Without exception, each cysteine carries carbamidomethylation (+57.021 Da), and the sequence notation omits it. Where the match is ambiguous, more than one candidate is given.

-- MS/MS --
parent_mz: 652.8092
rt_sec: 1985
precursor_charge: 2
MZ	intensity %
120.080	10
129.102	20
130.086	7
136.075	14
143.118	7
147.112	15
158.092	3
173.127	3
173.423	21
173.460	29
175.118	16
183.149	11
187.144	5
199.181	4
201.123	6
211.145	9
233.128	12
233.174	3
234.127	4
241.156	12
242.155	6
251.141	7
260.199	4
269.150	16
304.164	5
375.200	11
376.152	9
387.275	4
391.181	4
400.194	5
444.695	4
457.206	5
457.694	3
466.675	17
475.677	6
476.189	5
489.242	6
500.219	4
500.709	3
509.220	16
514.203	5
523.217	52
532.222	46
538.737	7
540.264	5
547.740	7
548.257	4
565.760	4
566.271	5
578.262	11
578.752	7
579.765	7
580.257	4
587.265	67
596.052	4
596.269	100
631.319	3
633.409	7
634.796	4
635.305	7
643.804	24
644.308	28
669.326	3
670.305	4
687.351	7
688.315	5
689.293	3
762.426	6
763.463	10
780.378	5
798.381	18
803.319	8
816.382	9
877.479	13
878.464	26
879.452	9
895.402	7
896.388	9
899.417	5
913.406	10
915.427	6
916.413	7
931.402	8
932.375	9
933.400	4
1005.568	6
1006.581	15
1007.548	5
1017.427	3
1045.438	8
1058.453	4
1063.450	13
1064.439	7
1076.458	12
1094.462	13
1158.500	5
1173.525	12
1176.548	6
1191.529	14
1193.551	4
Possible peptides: {"IPYDEFLEIK with a calcium ion in place of two protons (+37.947 Da) (unlocalised)": "highly likely, 90%"}
Source protein: Alcohol dehydrogenase, iron-dependent (HMPREF0397_0443, D5RB58)
Observed mass: 1303.604 Da
Matched peaks: 147.11 [y1] | 260.20 [y2] | 540.26 [y4] | 687.35 [y5] | 816.38 [y6] | 931.40 [y7] | 1094.46 [y8] | 547.74 [y8^2+] | 1191.53 [y9] | 596.27 [y9^2+] | 211.15 [b2] | 489.24 [b4] | 1045.44 [b8] | 1158.50 [b9] | 129.10 [y1-18] | 130.09 [y1-17] | 669.33 [y5-18] | 670.31 [y5-17] | 798.38 [y6-18] | 913.41 [y7-18] | 457.21 [y7-18^2+] | 457.69 [y7-17^2+] | 1076.46 [y8-18] | 538.74 [y8-18^2+] | 1173.53 [y9-18] | 587.27 [y9-18^2+] | 183.15 [a2] | 1017.43 [a8] | 643.80 [parent-18^2+] | 376.15 [internal PYD] | 120.08 [imm F] | 136.08 [imm Y] | 644.31 [parent-18^2+ isotope]

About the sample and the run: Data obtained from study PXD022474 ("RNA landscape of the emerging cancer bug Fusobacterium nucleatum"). The biological material was derived from Fusobacterium nucleatum subsp. nucleatum ATCC 23726. Sample details: strain: ATCC 23726. The sample was digested using trypsin. Acquisition details: instrument Orbitrap Fusion, fragmentation HCD.